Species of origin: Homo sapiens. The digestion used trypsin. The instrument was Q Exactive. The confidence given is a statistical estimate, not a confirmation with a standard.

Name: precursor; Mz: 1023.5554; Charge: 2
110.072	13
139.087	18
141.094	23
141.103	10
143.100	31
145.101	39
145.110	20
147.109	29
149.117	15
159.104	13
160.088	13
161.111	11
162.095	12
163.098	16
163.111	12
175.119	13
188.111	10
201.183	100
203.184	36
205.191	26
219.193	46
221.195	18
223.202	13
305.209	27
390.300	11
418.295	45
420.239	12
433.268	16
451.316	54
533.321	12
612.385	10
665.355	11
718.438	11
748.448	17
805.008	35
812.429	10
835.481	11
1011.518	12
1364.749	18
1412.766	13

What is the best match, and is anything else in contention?
[+304.2054]-LSC[+57.0215]FAQTVSPAEK[+304.2054] - 99%

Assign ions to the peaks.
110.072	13 unknown
139.087	18 unknown
141.094	23 unknown
141.103	10 unknown
143.100	31 unknown
145.101	39 unknown
145.110	20 unknown
147.109	29 unknown
149.117	15 unknown
159.104	13 unknown
160.088	13 unknown
161.111	11 unknown
162.095	12 unknown
163.098	16 unknown
163.111	12 unknown
175.119	13 unknown
188.111	10 unknown
201.183	100 unknown
203.184	36 unknown
205.191	26 unknown
219.193	46 unknown
221.195	18 unknown
223.202	13 unknown
305.209	27 cleaved tag
390.300	11 a1
418.295	45 b1
420.239	12 unknown
433.268	16 unknown
451.316	54 y1
533.321	12 unknown
612.385	10 unknown
665.355	11 b3
718.438	11 unknown
748.448	17 y4
805.008	35 unknown
812.429	10 b4
835.481	11 y5
1011.518	12 b6
1364.749	18 unknown
1412.766	13 unknown